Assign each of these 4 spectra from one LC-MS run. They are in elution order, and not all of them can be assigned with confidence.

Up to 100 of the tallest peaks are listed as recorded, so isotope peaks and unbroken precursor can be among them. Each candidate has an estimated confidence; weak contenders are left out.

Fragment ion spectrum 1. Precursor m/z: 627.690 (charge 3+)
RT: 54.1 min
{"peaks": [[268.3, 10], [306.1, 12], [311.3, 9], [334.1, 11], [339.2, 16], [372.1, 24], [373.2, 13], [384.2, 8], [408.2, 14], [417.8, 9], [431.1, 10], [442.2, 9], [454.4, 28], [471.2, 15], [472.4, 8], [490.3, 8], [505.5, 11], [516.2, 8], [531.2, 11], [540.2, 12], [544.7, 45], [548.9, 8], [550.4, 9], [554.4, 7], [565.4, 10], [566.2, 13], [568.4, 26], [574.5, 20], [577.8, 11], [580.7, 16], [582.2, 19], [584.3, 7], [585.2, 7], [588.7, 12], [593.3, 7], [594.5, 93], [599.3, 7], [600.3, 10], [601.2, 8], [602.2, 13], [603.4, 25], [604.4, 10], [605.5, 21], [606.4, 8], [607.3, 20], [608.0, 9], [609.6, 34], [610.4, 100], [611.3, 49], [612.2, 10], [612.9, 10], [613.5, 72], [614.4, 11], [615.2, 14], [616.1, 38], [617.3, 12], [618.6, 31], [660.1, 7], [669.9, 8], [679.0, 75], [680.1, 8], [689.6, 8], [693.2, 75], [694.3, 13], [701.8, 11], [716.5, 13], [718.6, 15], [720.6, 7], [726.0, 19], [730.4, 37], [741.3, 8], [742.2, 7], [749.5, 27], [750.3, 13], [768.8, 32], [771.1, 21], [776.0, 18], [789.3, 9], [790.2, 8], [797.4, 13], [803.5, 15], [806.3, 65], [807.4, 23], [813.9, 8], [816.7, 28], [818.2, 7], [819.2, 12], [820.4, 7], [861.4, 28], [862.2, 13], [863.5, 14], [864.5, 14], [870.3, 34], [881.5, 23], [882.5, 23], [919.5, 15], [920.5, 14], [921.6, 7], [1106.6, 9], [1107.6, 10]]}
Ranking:
1. [+43.0058]-VQLLHTQNTSLINTKK | 0.85
Order not fixed by the main ion series: H5-Q7, N8-T9, N13-K16
Ions assigned:
693.2	y12^2+
806.3	y14^2+
870.3	y15^2+
749.5	y13^2+
603.4	y5
803.5	y7
863.5	b7
716.5	y6
604.4	y5 iso1
490.3	y4
384.2	b3

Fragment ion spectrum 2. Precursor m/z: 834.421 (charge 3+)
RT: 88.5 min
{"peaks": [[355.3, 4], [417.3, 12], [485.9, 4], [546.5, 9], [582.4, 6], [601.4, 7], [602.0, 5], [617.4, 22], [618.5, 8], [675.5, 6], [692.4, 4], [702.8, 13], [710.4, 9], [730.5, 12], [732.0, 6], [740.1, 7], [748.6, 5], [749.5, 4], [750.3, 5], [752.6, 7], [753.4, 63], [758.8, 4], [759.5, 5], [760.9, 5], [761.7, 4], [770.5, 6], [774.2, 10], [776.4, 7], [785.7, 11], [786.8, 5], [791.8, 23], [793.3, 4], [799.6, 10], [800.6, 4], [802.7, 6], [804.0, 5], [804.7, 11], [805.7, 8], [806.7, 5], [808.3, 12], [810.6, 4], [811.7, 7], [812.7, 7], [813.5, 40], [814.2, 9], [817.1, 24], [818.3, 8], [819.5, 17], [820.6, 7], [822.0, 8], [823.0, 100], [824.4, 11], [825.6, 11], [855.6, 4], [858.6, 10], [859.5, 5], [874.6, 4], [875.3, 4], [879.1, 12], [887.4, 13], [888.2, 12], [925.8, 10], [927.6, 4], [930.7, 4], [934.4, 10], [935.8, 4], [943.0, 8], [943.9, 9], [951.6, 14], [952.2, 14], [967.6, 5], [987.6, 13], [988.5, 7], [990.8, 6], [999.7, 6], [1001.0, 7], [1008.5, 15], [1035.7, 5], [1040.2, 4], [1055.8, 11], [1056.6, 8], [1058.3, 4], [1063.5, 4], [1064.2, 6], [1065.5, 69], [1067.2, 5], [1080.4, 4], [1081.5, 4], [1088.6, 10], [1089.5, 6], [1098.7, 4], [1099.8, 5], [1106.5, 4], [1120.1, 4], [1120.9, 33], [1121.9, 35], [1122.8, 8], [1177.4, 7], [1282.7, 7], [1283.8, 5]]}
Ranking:
1. ENKN[+0.9840]LQQEISDLTEQIAEGGKR | 0.35
2. ENKNLQ[+0.9840]QEISDLTEQIAEGGKR | 0.35
3. EN[+0.9840]KNLQQEISDLTEQIAEGGKR | 0.15
Same sequence; the site is what is uncertain.
Ions assigned, assuming the first:
1065.5	y19^2+
753.4	y20^3+
813.5	b14-H2O^2+
1120.9	y20-H2O^2+
791.8	y21^3+
617.4	y6
1008.5	y18^2+
951.6	y17^2+
987.6	y9
887.4	y16^2+
702.8	y13^2+
730.5	y7
417.3	y4
1088.6	y10
858.6	y8
710.4	b6-H2O
546.5	y5
618.5	y6 iso1
601.4	y11^2+
988.5	y9 iso1
582.4	b5-H2O
1089.5	y10 iso1
859.5	y8 iso1
1098.7	b9
355.3	b3-NH3

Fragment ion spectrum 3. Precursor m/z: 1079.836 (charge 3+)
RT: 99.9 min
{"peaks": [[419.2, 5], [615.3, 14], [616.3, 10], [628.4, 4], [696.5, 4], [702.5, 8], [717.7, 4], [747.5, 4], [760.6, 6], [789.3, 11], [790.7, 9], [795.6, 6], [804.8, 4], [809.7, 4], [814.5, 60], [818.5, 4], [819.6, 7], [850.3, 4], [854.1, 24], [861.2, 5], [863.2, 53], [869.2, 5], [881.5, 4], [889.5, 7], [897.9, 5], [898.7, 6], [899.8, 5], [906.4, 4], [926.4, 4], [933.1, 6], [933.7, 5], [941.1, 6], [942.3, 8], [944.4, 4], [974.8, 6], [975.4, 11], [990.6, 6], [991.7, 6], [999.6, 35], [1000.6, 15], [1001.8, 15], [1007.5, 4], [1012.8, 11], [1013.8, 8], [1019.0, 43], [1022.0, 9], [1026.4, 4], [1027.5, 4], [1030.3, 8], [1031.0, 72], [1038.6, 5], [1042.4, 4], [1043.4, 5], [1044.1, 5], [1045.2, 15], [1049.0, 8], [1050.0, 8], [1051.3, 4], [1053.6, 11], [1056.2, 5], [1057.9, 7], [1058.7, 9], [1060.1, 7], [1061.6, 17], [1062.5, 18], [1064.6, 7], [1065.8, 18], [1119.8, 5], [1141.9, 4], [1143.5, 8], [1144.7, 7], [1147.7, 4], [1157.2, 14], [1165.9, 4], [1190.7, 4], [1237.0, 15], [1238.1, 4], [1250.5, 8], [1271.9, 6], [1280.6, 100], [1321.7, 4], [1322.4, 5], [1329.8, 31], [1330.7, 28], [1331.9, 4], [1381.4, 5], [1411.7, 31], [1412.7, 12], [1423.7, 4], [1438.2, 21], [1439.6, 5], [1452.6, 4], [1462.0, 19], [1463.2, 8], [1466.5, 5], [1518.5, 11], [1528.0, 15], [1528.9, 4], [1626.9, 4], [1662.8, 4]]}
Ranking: no confident match

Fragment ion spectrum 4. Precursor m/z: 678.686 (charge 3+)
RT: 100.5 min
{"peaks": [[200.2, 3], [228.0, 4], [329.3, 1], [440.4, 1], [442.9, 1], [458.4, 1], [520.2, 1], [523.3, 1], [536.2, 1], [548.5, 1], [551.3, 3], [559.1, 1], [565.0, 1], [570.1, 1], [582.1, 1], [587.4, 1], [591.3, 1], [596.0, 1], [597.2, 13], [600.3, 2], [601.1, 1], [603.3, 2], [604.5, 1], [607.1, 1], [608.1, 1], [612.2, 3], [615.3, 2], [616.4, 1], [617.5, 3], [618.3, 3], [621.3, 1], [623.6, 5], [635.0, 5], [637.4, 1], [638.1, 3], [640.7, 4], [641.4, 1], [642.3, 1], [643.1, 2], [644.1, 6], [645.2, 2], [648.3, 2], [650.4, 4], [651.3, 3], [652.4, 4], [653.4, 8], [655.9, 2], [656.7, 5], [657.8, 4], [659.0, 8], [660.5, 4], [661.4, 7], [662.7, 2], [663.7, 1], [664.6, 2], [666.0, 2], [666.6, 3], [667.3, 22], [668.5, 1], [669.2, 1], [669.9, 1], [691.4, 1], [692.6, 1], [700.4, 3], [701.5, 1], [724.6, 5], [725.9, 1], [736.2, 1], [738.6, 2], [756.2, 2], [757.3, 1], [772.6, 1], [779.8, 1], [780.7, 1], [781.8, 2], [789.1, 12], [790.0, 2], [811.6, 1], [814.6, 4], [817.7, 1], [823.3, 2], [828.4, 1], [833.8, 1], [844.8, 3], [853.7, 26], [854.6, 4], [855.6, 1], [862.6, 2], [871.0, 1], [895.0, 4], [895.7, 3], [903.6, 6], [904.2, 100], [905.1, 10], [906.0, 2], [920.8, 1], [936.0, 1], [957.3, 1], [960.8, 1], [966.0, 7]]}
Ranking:
1. NLTEEMAGLDETIAK[+57.0215]LTK | 0.20
2. NLTEEMAGLD[+57.0215]ETIAKLTK | 0.15
Same sequence; the site is what is uncertain.
Ions assigned, assuming the first:
904.2	y16^2+
853.7	y15^2+
597.2	y16-H2O^3+
789.1	y14^2+
659.0	y12^2+
724.6	y13^2+
623.6	y11^2+
228.0	b2
200.2	a2
617.5	y5

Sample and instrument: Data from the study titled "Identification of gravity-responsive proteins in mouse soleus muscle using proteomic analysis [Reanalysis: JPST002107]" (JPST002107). The origin of the sample is Mus musculus. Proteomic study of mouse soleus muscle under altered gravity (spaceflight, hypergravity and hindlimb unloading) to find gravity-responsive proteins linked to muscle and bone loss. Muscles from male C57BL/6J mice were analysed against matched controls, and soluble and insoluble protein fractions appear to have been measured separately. Sample conditions: strain: C57BL/6J; material: soleus muscle; treatment: hindlimb unloading. Enzyme used for proteolysis: trypsin. Instrument used: LTQ Orbitrap Elite. The fragment scans are low resolution (about ±0.5 m/z).